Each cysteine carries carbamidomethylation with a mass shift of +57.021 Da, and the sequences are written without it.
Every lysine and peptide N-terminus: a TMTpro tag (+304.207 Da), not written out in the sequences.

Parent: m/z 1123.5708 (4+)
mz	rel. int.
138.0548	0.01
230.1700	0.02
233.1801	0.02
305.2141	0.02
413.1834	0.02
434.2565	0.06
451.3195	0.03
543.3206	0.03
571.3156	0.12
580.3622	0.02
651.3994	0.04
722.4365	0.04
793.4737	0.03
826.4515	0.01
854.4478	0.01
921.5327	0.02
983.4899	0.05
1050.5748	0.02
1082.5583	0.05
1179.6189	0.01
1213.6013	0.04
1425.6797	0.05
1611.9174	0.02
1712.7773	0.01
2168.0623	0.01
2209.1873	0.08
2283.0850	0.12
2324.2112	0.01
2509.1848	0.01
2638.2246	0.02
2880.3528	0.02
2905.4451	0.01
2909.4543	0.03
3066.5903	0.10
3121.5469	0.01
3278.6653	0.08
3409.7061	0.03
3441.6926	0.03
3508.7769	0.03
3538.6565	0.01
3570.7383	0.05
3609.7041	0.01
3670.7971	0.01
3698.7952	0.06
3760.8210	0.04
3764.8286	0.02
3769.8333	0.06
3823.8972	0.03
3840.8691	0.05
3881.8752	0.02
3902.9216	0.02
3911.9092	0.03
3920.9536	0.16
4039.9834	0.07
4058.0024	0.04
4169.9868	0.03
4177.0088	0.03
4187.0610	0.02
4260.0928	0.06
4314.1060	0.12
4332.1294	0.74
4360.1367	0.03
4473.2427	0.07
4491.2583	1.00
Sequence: EHPWEVMPDLYFYRDPEEIEKEEQAAAEK
Match confidence: confident, 99%
Mods: only the fixed ones
Precursor error: -0.5 ppm
Intensity explained: 68%
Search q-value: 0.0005
Fragment assignments: 305.2141 -> whole tag | 413.1834 -> internal PWE | 434.2565 -> b1 | 451.3195 -> y1 | 543.3206 -> a2 | 571.3156 -> b2 | 580.3622 -> y2 | 651.3994 -> y3 | 722.4365 -> y4 | 793.4737 -> y5 | 826.4515 -> a4 | 854.4478 -> b4 | 921.5327 -> y6 | 983.4899 -> b5 | 1050.5748 -> y7 | 1082.5583 -> b6 | 1179.6189 -> y8 | 1213.6013 -> b7 | 1425.6797 -> b9 | 1611.9174 -> y9 | 2168.0623 -> b14 | 2209.1873 -> y14 | 2283.0850 -> b15 | 2324.2112 -> y15 | 2509.1848 -> b17 | 2638.2246 -> b18 | 2880.3528 -> b20 | 3066.5903 -> y20 | 3278.6653 -> y22 | 3409.7061 -> y23 | 3441.6926 -> b22 | 3508.7769 -> y24 | 3570.7383 -> b23 | 3670.7971 -> a24 | 3698.7952 -> b24 | 3769.8333 -> b25 | 3823.8972 -> y26 | 3840.8691 -> b26 | 3902.9216 -> y27-H2O | 3911.9092 -> b27 | 3920.9536 -> y27 | 4039.9834 -> y28-H2O | 4058.0024 -> y28 | 4491.2583 -> p

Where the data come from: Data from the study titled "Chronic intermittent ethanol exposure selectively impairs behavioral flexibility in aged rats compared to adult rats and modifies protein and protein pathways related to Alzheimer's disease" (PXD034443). Source organism: Rattus norvegicus. Sample details: material: hippocampus; time: aged (70 weeks old at start); tmt mix: ethanol gavage and water gavage rats; fraction: 19. Digest: trypsin. The peptides were measured on Q Exactive HF.